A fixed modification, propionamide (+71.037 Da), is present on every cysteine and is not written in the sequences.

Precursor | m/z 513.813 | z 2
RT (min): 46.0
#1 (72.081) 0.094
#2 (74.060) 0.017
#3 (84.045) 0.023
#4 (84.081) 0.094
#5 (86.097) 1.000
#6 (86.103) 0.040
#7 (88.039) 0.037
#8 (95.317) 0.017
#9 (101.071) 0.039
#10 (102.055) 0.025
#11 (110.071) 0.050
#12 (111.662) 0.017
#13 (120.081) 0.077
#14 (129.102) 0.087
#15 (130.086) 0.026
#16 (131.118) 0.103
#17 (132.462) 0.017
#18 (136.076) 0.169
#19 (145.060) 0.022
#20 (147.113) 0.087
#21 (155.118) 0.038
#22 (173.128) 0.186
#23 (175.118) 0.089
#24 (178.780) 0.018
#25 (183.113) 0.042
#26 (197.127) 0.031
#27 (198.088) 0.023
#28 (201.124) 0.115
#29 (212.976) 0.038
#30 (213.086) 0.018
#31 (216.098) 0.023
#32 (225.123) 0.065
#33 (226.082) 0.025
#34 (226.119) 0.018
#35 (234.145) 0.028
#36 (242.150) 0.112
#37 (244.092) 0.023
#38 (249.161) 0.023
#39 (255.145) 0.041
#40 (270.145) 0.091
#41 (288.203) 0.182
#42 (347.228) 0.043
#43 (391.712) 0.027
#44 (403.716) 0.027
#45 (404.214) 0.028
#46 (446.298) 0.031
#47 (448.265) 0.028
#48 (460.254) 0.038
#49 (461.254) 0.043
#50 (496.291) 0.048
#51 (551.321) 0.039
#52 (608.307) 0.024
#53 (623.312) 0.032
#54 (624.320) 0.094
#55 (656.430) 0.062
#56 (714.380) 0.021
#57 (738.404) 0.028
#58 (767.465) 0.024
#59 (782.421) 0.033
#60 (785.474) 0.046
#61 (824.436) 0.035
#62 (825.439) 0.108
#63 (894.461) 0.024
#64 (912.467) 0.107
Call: LQEPIVLSK
How sure: 99%
PTMs: none
Chemical formula: C47H83N11O14
Monoisotopic mass: 1025.6121 Da
Intensity explained: 45%
Bonds covered: 6 of 8
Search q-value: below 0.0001
Observed mass: 1025.611 Da
Fragment assignments: 72.081 is imm(V), 84.045 is imm(E-H2O), 84.081 is imm(K-NH3), 86.097 is imm(L/I), 101.071 is imm(Q), 102.055 is imm(E), 129.102 is y1-H2O+, 130.086 is y1-NH3+, 147.113 is y1+, 225.123 is b2-NH3+, 234.145 is y2+, 242.150 is b2+, 347.228 is y3+, 446.298 is y4+, 448.265 is y8-H2O++, 656.430 is y6+, 767.465 is y7-H2O+, 785.474 is y7+

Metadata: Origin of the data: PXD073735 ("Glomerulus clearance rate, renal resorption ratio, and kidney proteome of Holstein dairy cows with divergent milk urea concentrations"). The sample was prepared from Bos taurus. Conditions of this sample: strain: German Holstein; material: kidney cortex and medulla; medium: total mixed ration, 15% crude protein. The sample was digested using trypsin. The data come from Q Exactive HF.